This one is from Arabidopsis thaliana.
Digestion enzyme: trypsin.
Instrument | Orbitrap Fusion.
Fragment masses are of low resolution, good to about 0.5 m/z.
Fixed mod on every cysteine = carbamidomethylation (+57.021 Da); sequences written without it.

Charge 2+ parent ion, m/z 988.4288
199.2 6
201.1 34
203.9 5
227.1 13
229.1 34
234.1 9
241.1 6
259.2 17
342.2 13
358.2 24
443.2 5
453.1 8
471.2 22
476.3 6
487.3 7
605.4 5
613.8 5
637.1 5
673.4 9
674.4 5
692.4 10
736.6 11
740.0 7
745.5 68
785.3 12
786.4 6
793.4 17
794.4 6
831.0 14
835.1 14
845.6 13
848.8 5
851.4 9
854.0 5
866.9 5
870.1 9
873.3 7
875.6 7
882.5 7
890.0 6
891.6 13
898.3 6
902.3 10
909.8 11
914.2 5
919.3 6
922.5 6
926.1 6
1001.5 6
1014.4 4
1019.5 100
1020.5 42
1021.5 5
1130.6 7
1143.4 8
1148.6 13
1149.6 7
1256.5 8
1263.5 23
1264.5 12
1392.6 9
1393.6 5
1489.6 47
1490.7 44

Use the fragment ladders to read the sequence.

The precursor at m/z 988.4288, charge 2+, has a neutral mass of 1974.843 Da.

From a start of water plus a proton (19.018), the y ions read from the C-terminal end:
y2 234.1: +215.1 = a gap, perhaps K/Q + S, or N + T
y4 476.3: +242.2 = a gap, perhaps E + L/I, or K/Q + N
y5 605.4: +129.1 = E
y6 692.4: +87.0 = S
y7 793.4: +101.0 = T
y8 922.5: +129.1 = E
y9 1019.5: +97.0 = P
y10 1148.6: +129.1 = E
y11 1263.5: +114.9 = D
y12 1392.6: +129.1 = E
y13 1489.6: +97.0 = P
Last y -> MH+ (whole peptide): 486.3 = residues left unassigned

b series, read from the N-terminus, starting from a proton (1.007):
b2 229.1: +228.1 = a gap, perhaps D + L/I, or E + V, or M + P, or N + N
b3 358.2: +129.1 = E
b4 487.3: +129.1 = E

Result: (228.1 Da)EEPEDEPETSE(242.2 Da)(215.1 Da), incomplete where a mass is shown.

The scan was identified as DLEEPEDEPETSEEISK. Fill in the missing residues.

228.1: DL, 228.111 by calculation
242.2: EI, 242.127 by calculation
215.1: SK, 215.127 by calculation
The whole peptide comes to 1974.843 Da, against 1974.843 measured.

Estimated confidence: very high, 99%
Fragment annotation: a2 = 201.1; b2 = 229.1; y2 = 234.1; b3 = 358.2; y4 = 476.3; b4 = 487.3; y5 = 605.4; y6 = 692.4; y13^2 = 745.5; y7 = 793.4; y7 M+1 = 794.4; y8 = 922.5; y9-H2O = 1001.5; y9 = 1019.5; y9 M+1 = 1020.5; y10-H2O = 1130.6; y10 = 1148.6; y10 M+1 = 1149.6; a11 = 1256.5; y11 = 1263.5; y11 M+1 = 1264.5; y12 = 1392.6; y12 M+1 = 1393.6; y13 = 1489.6; y13 M+1 = 1490.7